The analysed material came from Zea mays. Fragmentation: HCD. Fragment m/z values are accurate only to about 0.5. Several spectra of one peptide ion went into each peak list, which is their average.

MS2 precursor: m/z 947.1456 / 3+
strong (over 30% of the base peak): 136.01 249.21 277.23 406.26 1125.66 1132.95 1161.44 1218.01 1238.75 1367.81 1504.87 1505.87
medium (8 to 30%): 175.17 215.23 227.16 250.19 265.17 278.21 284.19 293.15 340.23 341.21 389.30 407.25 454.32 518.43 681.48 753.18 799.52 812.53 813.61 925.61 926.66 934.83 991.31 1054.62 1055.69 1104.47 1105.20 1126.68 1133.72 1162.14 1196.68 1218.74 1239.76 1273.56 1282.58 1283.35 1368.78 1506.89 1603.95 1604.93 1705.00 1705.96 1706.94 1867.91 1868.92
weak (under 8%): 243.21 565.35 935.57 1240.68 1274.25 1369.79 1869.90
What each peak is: 136.01 -> imm. Y, 175.17 -> y1, 249.21 -> a2, 277.23 -> b2, 341.21 -> y5^2, 389.30 -> y3, 406.26 -> b3, 407.25 -> b3 M+1, 518.43 -> y4, 681.48 -> y5, 753.18 -> y12^2, 812.53 -> y6, 813.61 -> y6 M+1, 925.61 -> y7, 926.66 -> y7 M+1, 934.83 -> y15^2, 991.31 -> y16^2, 1054.62 -> y8, 1104.47 -> y18^2, 1125.66 -> y9, 1126.68 -> y9 M+1, 1132.95 -> y19^2, 1161.44 -> y20^2, 1218.01 -> y21^2, 1218.74 -> b11-18, 1238.75 -> y10, 1239.76 -> y10 M+1, 1282.58 -> y22^2, 1367.81 -> y11, 1368.78 -> y11 M+1, 1504.87 -> y12, 1505.87 -> y12 M+1, 1603.95 -> y13, 1604.93 -> y13 M+1, 1705.00 -> y14, 1705.96 -> y14 M+1, 1867.91 -> y15, 1868.92 -> y15 M+1
Best candidate: IYELGGPEIYTVHELAELMYETIR [99%]
Formula: C130H199N29O40S